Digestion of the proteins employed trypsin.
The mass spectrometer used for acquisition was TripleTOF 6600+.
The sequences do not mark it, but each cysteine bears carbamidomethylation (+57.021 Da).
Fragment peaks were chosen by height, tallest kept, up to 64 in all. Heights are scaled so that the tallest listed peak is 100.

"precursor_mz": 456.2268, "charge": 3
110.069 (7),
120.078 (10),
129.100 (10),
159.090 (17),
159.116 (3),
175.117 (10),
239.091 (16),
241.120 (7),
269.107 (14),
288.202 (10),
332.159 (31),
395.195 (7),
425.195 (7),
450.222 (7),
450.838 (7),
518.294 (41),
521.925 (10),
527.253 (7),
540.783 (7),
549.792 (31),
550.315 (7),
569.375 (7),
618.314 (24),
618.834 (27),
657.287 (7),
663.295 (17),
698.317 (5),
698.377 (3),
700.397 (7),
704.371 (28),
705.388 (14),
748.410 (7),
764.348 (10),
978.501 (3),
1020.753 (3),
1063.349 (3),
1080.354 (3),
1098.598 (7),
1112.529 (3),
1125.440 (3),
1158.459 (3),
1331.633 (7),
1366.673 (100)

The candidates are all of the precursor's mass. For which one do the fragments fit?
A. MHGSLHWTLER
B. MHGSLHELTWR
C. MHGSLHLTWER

A
For the b and y ions, the match counts are 9 for A, 7 for B and 7 for C.

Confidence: confident, 99%
Fragment assignments: 175.117 = y1, 518.294 = y4, 704.371 = y5, 549.792 = y9++, 618.314 = y10++, 269.107 = b2, 663.295 = b6, 332.159 = b6++, 425.195 = b7++, 540.783 = y9-H2O++, 450.222 = precursor-H2O+++, 1366.673 = precursor, 110.069 = Imm-H, 159.090 = Imm-W